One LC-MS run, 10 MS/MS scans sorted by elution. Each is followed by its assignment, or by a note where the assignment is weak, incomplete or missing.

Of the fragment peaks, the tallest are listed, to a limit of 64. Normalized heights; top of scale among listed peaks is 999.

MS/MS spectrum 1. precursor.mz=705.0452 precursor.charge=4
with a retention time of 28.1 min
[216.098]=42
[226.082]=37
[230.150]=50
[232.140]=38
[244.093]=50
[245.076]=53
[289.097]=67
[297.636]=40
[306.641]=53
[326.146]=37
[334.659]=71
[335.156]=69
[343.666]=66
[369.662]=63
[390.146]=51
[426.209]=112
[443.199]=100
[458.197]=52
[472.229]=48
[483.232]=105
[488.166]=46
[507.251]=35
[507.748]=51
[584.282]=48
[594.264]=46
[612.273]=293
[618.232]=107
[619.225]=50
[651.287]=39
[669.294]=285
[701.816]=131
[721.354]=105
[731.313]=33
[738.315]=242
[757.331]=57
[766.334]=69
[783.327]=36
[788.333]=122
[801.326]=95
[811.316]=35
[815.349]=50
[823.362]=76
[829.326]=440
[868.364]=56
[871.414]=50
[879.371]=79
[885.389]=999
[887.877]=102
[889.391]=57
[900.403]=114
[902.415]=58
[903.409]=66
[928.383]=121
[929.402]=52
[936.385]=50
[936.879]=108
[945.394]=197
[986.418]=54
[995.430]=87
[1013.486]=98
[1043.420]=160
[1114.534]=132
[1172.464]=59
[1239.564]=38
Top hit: no confident match

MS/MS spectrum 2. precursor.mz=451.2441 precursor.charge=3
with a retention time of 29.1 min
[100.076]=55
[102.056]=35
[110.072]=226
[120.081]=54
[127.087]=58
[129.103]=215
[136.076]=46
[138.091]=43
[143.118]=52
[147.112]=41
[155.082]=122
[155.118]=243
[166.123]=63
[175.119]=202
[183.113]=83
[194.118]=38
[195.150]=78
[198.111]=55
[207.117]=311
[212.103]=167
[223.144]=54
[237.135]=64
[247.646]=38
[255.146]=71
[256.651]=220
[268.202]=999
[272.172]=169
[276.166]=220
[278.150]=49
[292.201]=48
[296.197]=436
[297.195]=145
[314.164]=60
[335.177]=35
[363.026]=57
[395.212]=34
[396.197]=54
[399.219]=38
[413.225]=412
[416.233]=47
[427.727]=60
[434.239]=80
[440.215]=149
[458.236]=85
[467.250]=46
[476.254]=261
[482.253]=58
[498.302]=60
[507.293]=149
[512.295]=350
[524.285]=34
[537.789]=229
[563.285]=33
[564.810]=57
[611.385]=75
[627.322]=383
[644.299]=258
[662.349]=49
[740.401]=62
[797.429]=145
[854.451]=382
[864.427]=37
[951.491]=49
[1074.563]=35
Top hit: none found

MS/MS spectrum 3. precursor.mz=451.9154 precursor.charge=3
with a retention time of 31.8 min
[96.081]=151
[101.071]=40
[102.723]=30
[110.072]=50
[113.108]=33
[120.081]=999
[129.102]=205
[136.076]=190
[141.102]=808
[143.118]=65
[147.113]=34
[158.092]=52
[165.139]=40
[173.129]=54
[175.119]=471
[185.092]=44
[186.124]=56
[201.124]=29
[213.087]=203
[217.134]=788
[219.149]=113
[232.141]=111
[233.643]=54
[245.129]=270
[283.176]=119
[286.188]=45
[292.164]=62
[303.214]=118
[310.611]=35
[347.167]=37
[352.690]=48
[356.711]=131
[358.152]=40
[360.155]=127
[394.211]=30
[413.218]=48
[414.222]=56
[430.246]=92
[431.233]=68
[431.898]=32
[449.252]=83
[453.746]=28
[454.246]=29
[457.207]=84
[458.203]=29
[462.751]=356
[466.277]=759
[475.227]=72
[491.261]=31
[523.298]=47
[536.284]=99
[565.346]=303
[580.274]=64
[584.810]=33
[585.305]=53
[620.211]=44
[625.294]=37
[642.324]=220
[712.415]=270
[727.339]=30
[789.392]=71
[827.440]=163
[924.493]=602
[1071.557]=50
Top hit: none found

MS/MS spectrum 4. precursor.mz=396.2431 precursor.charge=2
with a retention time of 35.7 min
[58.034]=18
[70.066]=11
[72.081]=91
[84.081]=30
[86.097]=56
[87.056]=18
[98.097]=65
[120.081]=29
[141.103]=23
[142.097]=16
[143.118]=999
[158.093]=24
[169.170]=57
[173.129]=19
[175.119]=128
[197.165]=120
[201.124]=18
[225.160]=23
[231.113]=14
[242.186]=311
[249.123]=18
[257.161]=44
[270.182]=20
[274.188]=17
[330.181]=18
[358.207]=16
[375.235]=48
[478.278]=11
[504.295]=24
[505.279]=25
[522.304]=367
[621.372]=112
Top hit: no confident match

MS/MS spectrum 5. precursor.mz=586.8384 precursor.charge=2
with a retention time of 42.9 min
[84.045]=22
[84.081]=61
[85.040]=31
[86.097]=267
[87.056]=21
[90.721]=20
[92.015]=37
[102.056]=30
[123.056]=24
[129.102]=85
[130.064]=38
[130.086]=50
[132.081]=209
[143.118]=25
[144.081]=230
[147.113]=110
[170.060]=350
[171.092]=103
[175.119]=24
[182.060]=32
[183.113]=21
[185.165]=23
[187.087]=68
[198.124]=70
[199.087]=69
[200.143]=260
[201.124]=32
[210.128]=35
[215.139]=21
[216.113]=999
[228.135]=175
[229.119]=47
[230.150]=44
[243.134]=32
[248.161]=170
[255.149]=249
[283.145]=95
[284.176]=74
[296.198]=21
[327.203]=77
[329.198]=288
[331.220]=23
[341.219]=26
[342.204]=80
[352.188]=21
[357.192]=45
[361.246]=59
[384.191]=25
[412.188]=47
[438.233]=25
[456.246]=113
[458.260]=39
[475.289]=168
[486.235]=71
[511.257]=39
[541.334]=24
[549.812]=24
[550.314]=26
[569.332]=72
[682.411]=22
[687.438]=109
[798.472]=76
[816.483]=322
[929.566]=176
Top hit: no confident match

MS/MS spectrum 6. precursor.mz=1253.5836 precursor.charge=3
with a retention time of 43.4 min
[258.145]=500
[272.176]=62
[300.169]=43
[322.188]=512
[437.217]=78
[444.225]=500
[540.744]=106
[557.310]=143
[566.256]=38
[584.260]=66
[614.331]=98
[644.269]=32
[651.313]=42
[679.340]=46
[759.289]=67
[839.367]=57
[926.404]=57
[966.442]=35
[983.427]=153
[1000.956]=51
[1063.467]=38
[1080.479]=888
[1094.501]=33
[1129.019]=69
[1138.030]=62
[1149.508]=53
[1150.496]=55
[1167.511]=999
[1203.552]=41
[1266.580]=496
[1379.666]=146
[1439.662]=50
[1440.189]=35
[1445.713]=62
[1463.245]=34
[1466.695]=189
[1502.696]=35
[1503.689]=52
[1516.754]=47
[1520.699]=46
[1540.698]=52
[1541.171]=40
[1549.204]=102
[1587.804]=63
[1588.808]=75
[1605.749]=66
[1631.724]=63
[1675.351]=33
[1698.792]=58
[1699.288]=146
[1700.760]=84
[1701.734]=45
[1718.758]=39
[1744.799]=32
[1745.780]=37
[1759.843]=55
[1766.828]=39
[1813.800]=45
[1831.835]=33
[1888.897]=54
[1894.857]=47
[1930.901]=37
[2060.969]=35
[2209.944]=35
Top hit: not identified

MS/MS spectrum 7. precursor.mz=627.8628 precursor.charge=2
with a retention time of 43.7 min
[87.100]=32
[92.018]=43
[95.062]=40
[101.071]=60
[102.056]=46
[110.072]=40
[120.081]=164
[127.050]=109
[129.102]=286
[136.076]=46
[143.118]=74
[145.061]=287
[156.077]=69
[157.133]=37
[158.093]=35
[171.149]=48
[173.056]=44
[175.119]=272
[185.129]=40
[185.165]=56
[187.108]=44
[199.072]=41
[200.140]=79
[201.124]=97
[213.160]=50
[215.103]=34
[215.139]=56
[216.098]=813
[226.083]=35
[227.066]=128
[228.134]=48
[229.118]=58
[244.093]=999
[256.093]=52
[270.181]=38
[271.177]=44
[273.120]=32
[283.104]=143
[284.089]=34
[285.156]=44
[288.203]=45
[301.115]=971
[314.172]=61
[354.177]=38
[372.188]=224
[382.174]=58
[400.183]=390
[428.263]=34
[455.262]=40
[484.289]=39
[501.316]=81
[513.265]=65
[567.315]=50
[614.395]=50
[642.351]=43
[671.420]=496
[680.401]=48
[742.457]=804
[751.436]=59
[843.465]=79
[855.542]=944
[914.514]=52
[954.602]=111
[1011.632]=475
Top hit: none found

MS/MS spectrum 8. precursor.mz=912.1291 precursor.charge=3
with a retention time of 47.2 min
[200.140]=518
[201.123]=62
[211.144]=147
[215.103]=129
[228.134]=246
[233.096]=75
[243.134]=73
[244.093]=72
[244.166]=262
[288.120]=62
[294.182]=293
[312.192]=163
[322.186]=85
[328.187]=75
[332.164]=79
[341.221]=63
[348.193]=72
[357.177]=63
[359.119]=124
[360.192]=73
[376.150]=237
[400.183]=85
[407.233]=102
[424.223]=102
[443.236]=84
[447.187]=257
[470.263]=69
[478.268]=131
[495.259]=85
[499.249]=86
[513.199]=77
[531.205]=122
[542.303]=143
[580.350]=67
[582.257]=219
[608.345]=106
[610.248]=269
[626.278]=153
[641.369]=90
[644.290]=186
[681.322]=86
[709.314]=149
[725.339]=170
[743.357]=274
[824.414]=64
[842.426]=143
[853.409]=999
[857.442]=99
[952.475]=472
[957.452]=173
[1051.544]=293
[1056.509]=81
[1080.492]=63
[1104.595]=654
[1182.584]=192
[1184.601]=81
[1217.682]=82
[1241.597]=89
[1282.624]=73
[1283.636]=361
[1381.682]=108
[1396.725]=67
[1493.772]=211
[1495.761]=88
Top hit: TADQDLVVDVGQPLTMVVPYDAYPK
Confidence: very strong, 99%
Modified residues: none; Calculated mass: 2733.3571 Da; Intensity explained: 67%; Stretches of unproven order: T1-D3, Q4-D5, V10-Q12, P19-D21, P24-K25
Marked peaks:
[200.140]=518 <?>
[201.123]=62 <?>
[211.144]=147 <int PL>
[215.103]=129 <int VD>
[228.134]=246 <?>
[233.096]=75 <int TM>
[243.134]=73 <?>
[244.093]=72 <int DQ>
[244.166]=262 <y2>
[288.120]=62 <b3>
[294.182]=293 <int PLT-H2O>
[312.192]=163 <int PLT>
[322.186]=85 <?>
[328.187]=75 <int DLV>
[332.164]=79 <int TMV>
[341.221]=63 <?>
[348.193]=72 <?>
[357.177]=63 <int QDL>
[359.119]=124 <int DQD>
[360.192]=73 <int VPY>
[376.150]=237 <int PYD>
[400.183]=85 <int DVGQ>
[407.233]=102 <y3>
[424.223]=102 <?>
[443.236]=84 <int PLTM>
[447.187]=257 <int PYDA>
[470.263]=69 <?>
[478.268]=131 <y4>
[495.259]=85 <?>
[499.249]=86 <?>
[513.199]=77 <b5-H2O>
[531.205]=122 <b5>
[542.303]=143 <int PLTMV>
[580.350]=67 <?>
[582.257]=219 <?>
[608.345]=106 <?>
[610.248]=269 <int PYDAY>
[626.278]=153 <b6-H2O>
[641.369]=90 <int PLTMVV>
[644.290]=186 <b6>
[681.322]=86 <?>
[709.314]=149 <?>
[725.339]=170 <b7-H2O>
[743.357]=274 <b7>
[824.414]=64 <b8-H2O>
[842.426]=143 <b8>
[853.409]=999 <y7>
[857.442]=99 <?>
[952.475]=472 <y8>
[957.452]=173 <b9>
[1051.544]=293 <y9>
[1056.509]=81 <?>
[1080.492]=63 <?>
[1104.595]=654 <?>
[1182.584]=192 <y10>
[1184.601]=81 <?>
[1217.682]=82 <?>
[1241.597]=89 <b12>
[1282.624]=73 <?>
[1283.636]=361 <y11>
[1381.682]=108 <?>
[1396.725]=67 <y12>
[1493.772]=211 <y13>
[1495.761]=88 <?>

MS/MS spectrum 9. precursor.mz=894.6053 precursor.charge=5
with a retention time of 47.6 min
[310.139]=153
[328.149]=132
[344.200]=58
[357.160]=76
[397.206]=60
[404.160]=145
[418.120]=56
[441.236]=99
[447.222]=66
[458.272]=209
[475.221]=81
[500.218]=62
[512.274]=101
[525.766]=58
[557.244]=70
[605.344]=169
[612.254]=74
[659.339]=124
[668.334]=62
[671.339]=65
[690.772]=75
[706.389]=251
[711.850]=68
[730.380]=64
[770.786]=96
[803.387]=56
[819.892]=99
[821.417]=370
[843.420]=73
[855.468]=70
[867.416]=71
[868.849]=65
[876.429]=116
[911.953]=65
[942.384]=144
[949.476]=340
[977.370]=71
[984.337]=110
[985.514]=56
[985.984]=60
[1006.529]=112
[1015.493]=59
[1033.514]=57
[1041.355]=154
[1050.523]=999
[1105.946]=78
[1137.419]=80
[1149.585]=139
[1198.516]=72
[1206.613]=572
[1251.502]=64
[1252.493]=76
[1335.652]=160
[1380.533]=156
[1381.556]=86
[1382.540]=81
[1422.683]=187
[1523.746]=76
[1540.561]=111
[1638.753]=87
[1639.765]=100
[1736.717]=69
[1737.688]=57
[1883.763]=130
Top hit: no peptide assigned

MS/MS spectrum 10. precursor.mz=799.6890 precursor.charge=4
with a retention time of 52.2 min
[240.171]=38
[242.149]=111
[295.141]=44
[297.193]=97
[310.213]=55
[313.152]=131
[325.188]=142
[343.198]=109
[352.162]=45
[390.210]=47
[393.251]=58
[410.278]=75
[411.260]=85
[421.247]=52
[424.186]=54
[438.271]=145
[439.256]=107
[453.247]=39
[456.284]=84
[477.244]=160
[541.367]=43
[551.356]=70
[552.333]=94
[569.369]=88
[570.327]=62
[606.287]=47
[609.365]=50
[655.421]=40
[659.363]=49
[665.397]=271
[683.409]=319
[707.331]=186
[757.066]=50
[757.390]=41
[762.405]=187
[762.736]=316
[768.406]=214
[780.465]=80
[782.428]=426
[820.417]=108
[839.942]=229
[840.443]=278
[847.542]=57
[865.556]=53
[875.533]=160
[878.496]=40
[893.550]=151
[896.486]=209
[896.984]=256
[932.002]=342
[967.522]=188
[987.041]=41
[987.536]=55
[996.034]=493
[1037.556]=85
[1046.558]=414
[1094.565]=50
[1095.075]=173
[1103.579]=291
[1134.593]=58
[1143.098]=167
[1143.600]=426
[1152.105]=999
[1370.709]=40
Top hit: QLTLLGGPIPNTGAALDFVLRDILTESAGSR
Confidence: very strong, 99%
Modified residues: none; Calculated mass: 3194.7299 Da; Intensity explained: 83%; Stretches of unproven order: Q1-L2, F18-V19, L20-I23, A28-R31
Marked peaks:
[240.171]=38 <?>
[242.149]=111 <b2>
[295.141]=44 <int PNT-H2O>
[297.193]=97 <?>
[310.213]=55 <?>
[313.152]=131 <int PNT>
[325.188]=142 <b3-H2O>
[343.198]=109 <b3>
[352.162]=45 <?>
[390.210]=47 <y4>
[393.251]=58 <?>
[410.278]=75 <?>
[411.260]=85 <?>
[421.247]=52 <?>
[424.186]=54 <?>
[438.271]=145 <b4-H2O>
[439.256]=107 <b4-NH3>
[453.247]=39 <?>
[456.284]=84 <b4>
[477.244]=160 <y5>
[541.367]=43 <?>
[551.356]=70 <b5-H2O>
[552.333]=94 <b5-NH3>
[569.369]=88 <b5>
[570.327]=62 <?>
[606.287]=47 <y6>
[609.365]=50 <b6-NH3>
[655.421]=40 <?>
[659.363]=49 <y12++>
[665.397]=271 <b7-H2O>
[683.409]=319 <b7>
[707.331]=186 <y7>
[757.066]=50 <?>
[757.390]=41 <?>
[762.405]=187 <?>
[762.736]=316 <?>
[768.406]=214 <y22+++>
[780.465]=80 <b8>
[782.428]=426 <y14++>
[820.417]=108 <y8>
[839.942]=229 <y15++>
[840.443]=278 <y15++ isotope>
[847.542]=57 <?>
[865.556]=53 <a9>
[875.533]=160 <b9-H2O>
[878.496]=40 <?>
[893.550]=151 <b9>
[896.486]=209 <y16++>
[896.984]=256 <y16++ isotope>
[932.002]=342 <y17++>
[967.522]=188 <y18++>
[987.041]=41 <?>
[987.536]=55 <?>
[996.034]=493 <y19++>
[1037.556]=85 <y20-H2O++>
[1046.558]=414 <y20++>
[1094.565]=50 <y21-H2O++>
[1095.075]=173 <y21-NH3++>
[1103.579]=291 <y21++>
[1134.593]=58 <?>
[1143.098]=167 <y22-H2O++>
[1143.600]=426 <y22-NH3++>
[1152.105]=999 <y22++>
[1370.709]=40 <?>

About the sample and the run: Derived from Sus scrofa domesticus. Porcine hearts decellularized and processed to ECM hydrogel; bottom-up proteomics digestion; LC-MS/MS on Q Exactive HF. Experimental condition: material: decellularized heart extracellular matrix hydrogel. Protease: trypsin. Instrument and fragmentation method: Q Exactive HF, HCD.